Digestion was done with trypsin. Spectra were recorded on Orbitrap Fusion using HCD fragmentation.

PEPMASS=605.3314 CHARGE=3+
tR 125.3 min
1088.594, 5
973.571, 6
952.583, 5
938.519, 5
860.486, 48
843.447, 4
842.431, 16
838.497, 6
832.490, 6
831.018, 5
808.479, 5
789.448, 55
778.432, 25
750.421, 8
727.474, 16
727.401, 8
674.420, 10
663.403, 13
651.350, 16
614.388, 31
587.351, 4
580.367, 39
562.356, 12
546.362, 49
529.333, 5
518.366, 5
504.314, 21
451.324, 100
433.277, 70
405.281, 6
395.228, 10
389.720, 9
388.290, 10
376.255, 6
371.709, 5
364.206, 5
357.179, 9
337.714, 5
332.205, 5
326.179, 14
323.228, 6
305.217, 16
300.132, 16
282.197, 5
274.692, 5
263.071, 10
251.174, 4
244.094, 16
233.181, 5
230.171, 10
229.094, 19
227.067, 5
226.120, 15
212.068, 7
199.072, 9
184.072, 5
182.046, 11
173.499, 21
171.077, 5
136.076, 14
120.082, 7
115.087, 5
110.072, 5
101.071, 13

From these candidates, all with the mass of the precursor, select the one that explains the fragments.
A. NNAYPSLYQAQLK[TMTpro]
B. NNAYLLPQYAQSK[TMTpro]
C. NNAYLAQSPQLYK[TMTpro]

Candidate C: NNAYLAQSPQLYK[TMTpro]. Ion types: b and y; matched: 3 for A, 3 for B and 6 for C.

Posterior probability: 99%
Identified fragments:
451.324	y1
614.388	y2
727.474	y3
952.583	y5
229.094	b2
300.132	b3
838.497	y4-NH3
212.068	b2-NH3
101.071	immonium Q
136.076	immonium Y
305.217	tag ion